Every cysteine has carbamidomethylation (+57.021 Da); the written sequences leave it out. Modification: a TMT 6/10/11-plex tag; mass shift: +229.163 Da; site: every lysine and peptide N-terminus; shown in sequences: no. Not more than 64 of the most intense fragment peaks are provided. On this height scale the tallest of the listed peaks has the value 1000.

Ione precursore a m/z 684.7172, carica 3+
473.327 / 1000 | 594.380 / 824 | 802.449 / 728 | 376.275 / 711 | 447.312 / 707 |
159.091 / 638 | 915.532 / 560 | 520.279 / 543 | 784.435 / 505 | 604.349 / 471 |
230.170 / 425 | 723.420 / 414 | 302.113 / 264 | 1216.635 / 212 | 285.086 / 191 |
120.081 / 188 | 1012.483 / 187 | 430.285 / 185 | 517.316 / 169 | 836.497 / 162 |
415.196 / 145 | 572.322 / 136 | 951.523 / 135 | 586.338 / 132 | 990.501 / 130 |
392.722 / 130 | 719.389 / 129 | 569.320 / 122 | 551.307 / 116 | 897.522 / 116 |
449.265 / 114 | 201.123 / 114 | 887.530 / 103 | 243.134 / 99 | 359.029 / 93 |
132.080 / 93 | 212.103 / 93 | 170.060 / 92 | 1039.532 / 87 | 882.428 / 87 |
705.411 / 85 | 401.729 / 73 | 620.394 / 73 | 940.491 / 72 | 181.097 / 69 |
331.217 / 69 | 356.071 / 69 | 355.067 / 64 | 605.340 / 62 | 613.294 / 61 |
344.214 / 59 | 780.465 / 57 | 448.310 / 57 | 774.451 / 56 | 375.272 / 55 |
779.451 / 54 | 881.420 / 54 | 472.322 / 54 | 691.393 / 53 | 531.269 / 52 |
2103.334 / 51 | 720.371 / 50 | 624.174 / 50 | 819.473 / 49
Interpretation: TVSSPTIWDLEFAK
Confidence in the match: very high
Calculated mass: 2051.1345 Da
Precursor error: -2.3 ppm
Bond coverage: 12 of 13
Protein match: Small ribosomal subunit protein mS31 (MRPS31, A0A8V0XHK5)
Precursor neutral mass: 2051.130 Da
Residues the ladder does not order: P5-T6
Annotated peaks:
- 120.081: F immonium
- 159.091: W immonium
- 230.170: intact tag
- 243.134: int. LE
- 302.113: int. WD
- 331.217: b1
- 376.275: y1
- 415.196: int. IWD
- 430.285: b2
- 447.312: y2
- 517.316: b3
- 586.338: b4-H2O
- 594.380: y3
- 604.349: b4
- 613.294: int. PTIWD
- 705.411: y4-H2O
- 723.420: y4
- 774.451: a6
- 784.435: b6-H2O
- 802.449: b6
- 819.473: y5-NH3
- 836.497: y5
- 897.522: b7-H2O
- 915.532: b7
- 951.523: y6
- 1216.635: b9

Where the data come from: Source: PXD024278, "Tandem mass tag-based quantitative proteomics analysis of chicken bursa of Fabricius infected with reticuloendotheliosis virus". Species sampled: Gallus gallus. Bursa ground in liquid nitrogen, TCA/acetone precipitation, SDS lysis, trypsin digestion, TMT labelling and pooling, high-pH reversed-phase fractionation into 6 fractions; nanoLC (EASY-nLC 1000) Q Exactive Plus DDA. Proteins were cut into peptides with trypsin. Measured on Q Exactive Plus (HCD).